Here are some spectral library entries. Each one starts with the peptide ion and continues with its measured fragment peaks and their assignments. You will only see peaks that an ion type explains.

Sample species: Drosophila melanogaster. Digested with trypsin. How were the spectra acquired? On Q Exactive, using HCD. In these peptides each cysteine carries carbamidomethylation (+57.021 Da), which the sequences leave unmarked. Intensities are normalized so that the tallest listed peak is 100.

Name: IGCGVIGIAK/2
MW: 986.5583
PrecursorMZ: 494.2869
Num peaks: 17
129.102 82 y1-H2O
130.086 26 y1-NH3
133.043 100 Imm-C(cam)
143.118 46 a2
147.113 47 y1
171.113 60 b2
201.125 17 y2-NH3
218.150 95 y2
275.081 37 int GCG
284.197 27 int IGI
317.127 43 int CGV
327.202 39 int GVIG
374.150 31 int GCGV
388.256 97 y4
501.340 62 y5
657.433 40 y7
874.481 35 y9
Est. probability: 0.99

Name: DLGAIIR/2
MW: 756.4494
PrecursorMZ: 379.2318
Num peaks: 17
112.087 3 Imm-R-NH3
157.133 3 int AI-CO
158.093 9 y1-NH3
175.119 39 y1
185.129 4 int AI
199.180 6 int II-CO
201.123 100 a2
227.175 3 int II
229.119 9 b2
242.150 17 int LGA
271.177 17 y2-NH3
286.140 4 b3
288.203 7 y2
401.287 8 y3
472.322 3 y4
512.319 3 y5-NH3
529.347 54 y5
Est. probability: 0.98

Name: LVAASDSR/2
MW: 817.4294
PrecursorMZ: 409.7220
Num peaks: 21
112.087 11 Imm-R-NH3
129.113 4 Imm-R
158.093 17 y1-NH3
175.119 42 y1
185.165 82 a2
212.103 13 int AAS-H2O
213.160 21 b2
230.114 4 int AAS
245.124 11 y2-NH3
256.093 4 int ASD-H2O
262.151 100 y2
274.103 4 int ASD
284.198 3 b3
360.149 4 y3-NH3
377.179 3 y3
447.181 4 y4-NH3
464.207 6 y4
535.249 16 y5
588.273 6 y6-H2O
606.285 65 y6
705.348 10 y7
Est. probability: 0.99